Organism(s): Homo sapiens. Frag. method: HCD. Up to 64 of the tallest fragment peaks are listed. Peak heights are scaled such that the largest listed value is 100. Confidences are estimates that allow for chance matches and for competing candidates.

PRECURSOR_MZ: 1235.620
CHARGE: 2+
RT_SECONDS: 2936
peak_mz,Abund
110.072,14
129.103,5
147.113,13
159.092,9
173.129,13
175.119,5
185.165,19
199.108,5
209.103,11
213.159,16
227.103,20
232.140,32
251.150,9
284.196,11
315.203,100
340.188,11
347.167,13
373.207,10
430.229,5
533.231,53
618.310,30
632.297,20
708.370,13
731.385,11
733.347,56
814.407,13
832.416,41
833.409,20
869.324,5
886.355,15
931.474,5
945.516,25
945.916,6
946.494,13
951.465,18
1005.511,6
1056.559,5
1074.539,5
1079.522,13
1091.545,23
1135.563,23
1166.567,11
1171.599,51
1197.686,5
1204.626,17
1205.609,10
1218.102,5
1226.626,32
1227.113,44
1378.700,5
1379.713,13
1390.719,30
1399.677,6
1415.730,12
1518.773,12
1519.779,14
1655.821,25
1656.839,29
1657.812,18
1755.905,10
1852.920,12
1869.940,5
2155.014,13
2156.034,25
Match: SISNQANVHQ[Deamidated]SVISSWLSTDPAK, medium, 80%; or SISNQANVHQSVISSWLSTDPAK via the M+1 peak, very low, 20%
From protein: Nucleoporin Nup43 (NUP43, Q8NFH3)
Protein positions: 315-337
Neutral mass: 2469.225 Da
Identified fragments for the leading candidate: 315.203 [y3], 1227.113 [precursor-NH3(2+)], 1226.626 [precursor-H2O(2+)], 618.310 [y6], 1390.719 [y13], 1656.839 [y15], 2156.034 [b20], 1091.545 [y10], 1135.563 [y21(2+)], 185.165 [internal VI-CO], 951.465 [b9], 1204.626 [y11], 213.159 [internal VI], 1519.779 [y14], 110.072 [H immonium], 814.407 [b8], 173.129 [a2], 147.113 [y1], 1379.713 [b13], 1852.920 [b17], 731.385 [y7], 1755.905 [y16], 159.092 [W immonium], 129.103 [y1-H2O], 430.229 [y4], 1869.940 [y17]